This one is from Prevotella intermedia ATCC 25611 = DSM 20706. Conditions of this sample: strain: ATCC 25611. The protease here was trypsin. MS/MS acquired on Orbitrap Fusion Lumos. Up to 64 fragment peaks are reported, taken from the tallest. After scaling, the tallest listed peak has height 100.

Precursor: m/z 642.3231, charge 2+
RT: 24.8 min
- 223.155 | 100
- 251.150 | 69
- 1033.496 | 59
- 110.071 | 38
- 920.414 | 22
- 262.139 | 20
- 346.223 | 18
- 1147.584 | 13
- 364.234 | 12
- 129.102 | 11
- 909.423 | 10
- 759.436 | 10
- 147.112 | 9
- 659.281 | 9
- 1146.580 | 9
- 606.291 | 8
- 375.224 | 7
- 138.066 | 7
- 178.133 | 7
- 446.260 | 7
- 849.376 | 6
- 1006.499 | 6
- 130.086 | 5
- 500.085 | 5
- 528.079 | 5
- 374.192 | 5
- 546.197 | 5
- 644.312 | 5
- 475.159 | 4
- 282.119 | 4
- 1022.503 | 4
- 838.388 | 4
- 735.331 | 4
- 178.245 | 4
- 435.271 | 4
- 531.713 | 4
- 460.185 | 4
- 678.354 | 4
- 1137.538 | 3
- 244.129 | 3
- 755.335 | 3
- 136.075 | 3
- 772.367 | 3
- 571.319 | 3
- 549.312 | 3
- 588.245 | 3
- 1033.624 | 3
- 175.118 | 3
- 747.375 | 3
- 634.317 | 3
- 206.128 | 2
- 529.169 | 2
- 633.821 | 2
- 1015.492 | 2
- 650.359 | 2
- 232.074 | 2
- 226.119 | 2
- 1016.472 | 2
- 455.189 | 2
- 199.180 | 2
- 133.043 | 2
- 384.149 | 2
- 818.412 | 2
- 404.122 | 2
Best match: HIIANEC(+57.02)AIDK (tentative); else HLIANEC(+57.02)AIDK (tentative)
Mass alone cannot separate the I and L versions.
Observed mass: 1282.632 Da
What each peak is for the first candidate:
110.071,immonium H
129.102,y1-H2O
130.086,y1-NH3
133.043,immonium C(cam)
147.112,y1
223.155,a2
232.074,int C(+57.02)A
244.129,y2-H2O
251.150,b2
262.139,y2
346.223,b3-H2O
364.234,b3
375.224,y3
404.122,int NEC(+57.02)
435.271,b4
446.260,y4
460.185,int C(+57.02)AID
475.159,int ANEC(+57.02)
549.312,b5
606.291,y5
650.359,a6
678.354,b6
735.331,y6
838.388,b7
849.376,y7
909.423,b8
920.414,y8
1015.492,y9-H2O
1016.472,y9-NH3
1022.503,b9
1033.496,y9
1137.538,b10
1146.580,y10